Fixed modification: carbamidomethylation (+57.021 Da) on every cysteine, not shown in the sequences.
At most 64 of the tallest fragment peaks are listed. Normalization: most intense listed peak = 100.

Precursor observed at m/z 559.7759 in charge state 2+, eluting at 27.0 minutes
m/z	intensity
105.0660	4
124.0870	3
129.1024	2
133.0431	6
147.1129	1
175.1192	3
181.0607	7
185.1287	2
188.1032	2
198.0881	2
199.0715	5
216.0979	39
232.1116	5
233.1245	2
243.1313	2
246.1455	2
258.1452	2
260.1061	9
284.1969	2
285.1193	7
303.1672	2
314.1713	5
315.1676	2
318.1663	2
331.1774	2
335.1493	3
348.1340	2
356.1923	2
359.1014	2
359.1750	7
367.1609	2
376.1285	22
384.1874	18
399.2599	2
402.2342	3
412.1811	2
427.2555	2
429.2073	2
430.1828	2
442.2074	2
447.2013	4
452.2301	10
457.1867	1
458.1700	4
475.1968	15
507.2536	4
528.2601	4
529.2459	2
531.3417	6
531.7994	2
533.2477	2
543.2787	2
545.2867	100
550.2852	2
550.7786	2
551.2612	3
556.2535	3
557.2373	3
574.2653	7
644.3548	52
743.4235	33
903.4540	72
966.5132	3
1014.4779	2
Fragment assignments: C(cam) immonium = 133.04, y(1) = 175.12, a(2) = 188.10, b(2)-18 = 198.09, b(2)-17 = 199.07, b(2) = 216.10, int CV-28 = 232.11, int CV = 260.11, y(5)-17(2+) = 314.17, y(2) = 335.15, a(3) = 348.13, b(3)-17 = 359.10, int CVV = 359.18, b(3) = 376.13, a(4) = 447.20, y(7)(2+) = 452.23, b(4)-18 = 457.19, b(4)-17 = 458.17, b(4) = 475.20, y(4)-17 = 528.26, y(4) = 545.29, p-17(2+) = 551.26, b(5)-18 = 556.25, b(5)-17 = 557.24, b(5) = 574.27, y(5) = 644.35, y(6) = 743.42, y(7) = 903.45, y(8)-17 = 1014.48
Interpretation: SQCVVPICR (prob. 99%)
Modifications: only the fixed ones
Molecular formula: C45H79N15O14S2
Calculated monoisotopic mass: 1117.5372 Da
Backbone bonds with an ion: 6 of 8
Precursor neutral mass: 1117.537 Da
Residues the ladder does not order: S1-Q2, P6-I7

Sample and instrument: Precursors were fragmented using HCD. No biological sample was used; the peptides were synthesised.